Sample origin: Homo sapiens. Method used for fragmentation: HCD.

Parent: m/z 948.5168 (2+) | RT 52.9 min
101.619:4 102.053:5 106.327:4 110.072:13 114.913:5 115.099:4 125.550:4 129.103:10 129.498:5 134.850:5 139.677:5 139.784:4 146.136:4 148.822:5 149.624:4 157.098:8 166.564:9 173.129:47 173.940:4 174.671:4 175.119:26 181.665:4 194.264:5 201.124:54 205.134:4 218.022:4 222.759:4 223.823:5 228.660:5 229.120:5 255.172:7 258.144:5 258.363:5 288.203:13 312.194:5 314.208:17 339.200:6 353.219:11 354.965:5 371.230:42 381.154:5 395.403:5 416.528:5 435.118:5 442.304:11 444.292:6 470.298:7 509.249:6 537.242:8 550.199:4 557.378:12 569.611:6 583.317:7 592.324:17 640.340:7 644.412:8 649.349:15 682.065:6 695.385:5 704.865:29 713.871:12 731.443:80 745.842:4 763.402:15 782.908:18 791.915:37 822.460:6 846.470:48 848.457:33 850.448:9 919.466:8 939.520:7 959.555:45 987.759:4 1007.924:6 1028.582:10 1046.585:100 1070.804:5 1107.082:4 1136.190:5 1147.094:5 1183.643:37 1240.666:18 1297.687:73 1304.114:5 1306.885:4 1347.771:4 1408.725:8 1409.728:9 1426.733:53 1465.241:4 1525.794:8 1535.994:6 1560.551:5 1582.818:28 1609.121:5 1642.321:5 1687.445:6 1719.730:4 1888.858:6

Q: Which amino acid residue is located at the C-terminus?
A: R = arginine.

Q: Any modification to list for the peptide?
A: No.

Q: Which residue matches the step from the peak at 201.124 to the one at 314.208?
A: gap=113.084; residue=leucine or isoleucine (L/I); residue mass=113.084

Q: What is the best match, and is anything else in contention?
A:
- SLIGVEGGHSIDSSLGVLR (secure, 99%)

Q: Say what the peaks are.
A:
  175.12 y1
  288.20 y2
  444.29 y4
  557.38 y5
  644.41 y6
  731.44 y7
  846.47 y8
  959.56 y9
  1046.59 y10
  1183.64 y11
  592.32 y11++
  1240.67 y12
  1297.69 y13
  649.35 y13++
  1426.73 y14
  713.87 y14++
  1525.79 y15
  763.40 y15++
  1582.82 y16
  791.92 y16++
  848.46 y17++
  201.12 b2
  314.21 b3
  371.23 b4
  470.30 b5
  850.45 b9
  1028.58 y10-H2O
  583.32 y11-H2O++
  640.34 y13-H2O++
  1408.73 y14-H2O
  704.87 y14-H2O++
  782.91 y16-H2O++
  353.22 b4-H2O
  919.47 b10-H2O
  173.13 a2
  442.30 a5
  129.10 int GV-CO
  157.10 int GV
  229.12 int VE
  258.14 int SLG
  381.15 int EGGH
  110.07 immonium H
  1409.73 y14-H2O isotope

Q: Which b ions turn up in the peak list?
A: b2, b3, b4, b5 and b9.

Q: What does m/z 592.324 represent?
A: m/z 592.324 represents y11++, namely the last 11 residues (HSIDSSLGVLR), charge 2+.

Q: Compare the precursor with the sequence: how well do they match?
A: Expected m/z 948.5129; deviation +4.1 ppm.

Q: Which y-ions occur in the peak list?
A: y1, y2, y4, y5, y6, y7, y8, y9, y10, y11, y12, y13, y14, y15, y16 and y17.